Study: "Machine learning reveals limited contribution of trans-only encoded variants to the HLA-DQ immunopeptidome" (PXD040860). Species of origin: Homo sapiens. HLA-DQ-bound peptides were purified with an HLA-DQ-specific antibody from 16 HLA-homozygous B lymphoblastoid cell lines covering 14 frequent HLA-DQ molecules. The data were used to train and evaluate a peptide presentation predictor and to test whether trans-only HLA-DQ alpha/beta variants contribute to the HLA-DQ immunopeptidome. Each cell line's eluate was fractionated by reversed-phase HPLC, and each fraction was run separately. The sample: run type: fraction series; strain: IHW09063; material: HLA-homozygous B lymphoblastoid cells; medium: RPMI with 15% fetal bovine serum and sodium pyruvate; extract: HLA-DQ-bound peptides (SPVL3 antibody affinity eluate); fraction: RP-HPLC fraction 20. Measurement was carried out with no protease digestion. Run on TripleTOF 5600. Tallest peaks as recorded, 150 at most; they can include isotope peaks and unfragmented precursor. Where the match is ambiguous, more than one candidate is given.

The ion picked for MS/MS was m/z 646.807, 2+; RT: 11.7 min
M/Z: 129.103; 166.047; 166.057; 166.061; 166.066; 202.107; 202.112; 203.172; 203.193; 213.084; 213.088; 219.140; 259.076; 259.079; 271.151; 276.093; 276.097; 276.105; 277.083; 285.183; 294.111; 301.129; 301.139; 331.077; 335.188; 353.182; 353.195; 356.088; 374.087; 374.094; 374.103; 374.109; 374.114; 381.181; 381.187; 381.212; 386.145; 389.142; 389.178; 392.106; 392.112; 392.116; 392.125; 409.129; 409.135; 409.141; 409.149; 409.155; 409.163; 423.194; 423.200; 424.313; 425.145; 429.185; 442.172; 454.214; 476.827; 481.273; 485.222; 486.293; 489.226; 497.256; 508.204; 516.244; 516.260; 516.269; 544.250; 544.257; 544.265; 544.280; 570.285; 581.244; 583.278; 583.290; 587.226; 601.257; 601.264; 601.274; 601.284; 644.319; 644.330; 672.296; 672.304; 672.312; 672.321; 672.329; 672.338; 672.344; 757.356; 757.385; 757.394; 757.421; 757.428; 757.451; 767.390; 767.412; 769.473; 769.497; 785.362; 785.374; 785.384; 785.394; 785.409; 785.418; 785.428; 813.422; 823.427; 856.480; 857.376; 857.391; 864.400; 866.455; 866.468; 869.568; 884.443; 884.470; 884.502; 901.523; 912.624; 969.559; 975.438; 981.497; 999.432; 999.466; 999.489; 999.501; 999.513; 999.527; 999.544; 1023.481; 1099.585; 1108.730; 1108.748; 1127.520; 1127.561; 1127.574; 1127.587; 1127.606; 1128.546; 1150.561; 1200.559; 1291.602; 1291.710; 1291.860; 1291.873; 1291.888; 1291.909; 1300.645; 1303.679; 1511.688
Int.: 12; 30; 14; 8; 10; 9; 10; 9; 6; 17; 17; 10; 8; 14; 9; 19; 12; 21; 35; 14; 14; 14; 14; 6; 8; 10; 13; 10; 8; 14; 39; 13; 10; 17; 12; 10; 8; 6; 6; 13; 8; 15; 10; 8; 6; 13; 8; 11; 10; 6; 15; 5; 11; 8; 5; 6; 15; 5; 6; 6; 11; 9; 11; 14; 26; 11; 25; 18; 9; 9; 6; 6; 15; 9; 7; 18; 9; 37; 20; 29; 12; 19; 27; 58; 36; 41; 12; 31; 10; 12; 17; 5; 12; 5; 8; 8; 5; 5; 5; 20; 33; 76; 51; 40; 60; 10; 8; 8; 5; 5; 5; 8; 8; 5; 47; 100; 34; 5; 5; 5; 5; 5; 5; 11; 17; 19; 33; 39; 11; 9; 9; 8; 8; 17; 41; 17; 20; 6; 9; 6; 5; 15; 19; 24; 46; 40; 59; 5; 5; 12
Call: AATHYGAIVDQM[Oxidation]
Probability: 0.99
Modifications: oxidation on M12
Elemental formula: C55H85N15O19S
Calculated monoisotopic mass: 1291.5867 Da
Protein's organism: Homo sapiens
Observed mass: 1291.599 Da
Residues whose order the peaks leave open: A1-H4
Ion assignments:
m/z 166.057: y1
m/z 276.105: y2-H2O
m/z 277.083: y2-NH3
m/z 294.111: y2
m/z 301.139: b6++
m/z 353.195: a4
m/z 381.187: b4
m/z 392.116: y3-NH3
m/z 409.141: y3
m/z 429.185: int. HYGA
m/z 508.204: y4
m/z 516.244: y9-H2O++
m/z 516.260: a5
m/z 544.250: b5
m/z 601.274: b6
m/z 644.319: a7
m/z 672.312: b7
m/z 757.394: a8
m/z 767.390: b8-H2O
m/z 785.394: b8
m/z 866.455: b9-H2O
m/z 884.470: b9
m/z 981.497: b10-H2O
m/z 999.489: b10
m/z 1127.561: b11